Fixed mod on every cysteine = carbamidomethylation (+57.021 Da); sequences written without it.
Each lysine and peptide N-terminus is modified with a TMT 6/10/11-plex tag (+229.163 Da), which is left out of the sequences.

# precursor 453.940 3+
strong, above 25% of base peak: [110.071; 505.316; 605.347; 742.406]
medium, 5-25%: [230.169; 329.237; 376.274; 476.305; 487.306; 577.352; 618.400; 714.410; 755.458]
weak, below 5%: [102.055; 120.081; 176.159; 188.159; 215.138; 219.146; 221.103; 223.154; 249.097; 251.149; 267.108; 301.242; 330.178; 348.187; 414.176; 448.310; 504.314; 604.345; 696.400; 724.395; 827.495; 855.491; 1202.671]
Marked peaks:
- 376.274: y1
- 505.316: y2
- 618.400: y3
- 755.458: y4
- 329.237: b1
- 476.305: b2
- 605.347: b3
- 742.406: b4
- 855.491: b5
- 487.306: y2-18
- 724.395: b4-18
- 301.242: a1
- 448.310: a2
- 577.352: a3
- 714.410: a4
- 827.495: a5
- 223.154: int(HI-28)
- 249.097: int(EH-18)
- 251.149: int(HI)
- 267.108: int(EH)
- 414.176: int(FEH)
- 102.055: E immonium
- 110.071: H immonium
- 120.081: F immonium
- 230.169: intact tag
Putative peptide: VFEHIEK
Posterior probability: 99%
Mods: only the fixed ones | Molecular formula: C58[13C]8H104N12[15N]2O16 | Explained intensity: 95% | Backbone bonds with an ion: 6 of 6 | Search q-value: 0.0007 | Protein match: Peptidase M20 dimerisation domain-containing protein (NEMVEDRAFT_v1g183701, A7RZC0) | Position in protein: 9-15 | Precursor neutral mass: 1358.798 Da

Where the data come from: The sample material stems from Nematostella vectensis. The sample: material: decellularized mesoglea (extracellular matrix). Proteolytic enzyme: trypsin. Data acquired on Q Exactive.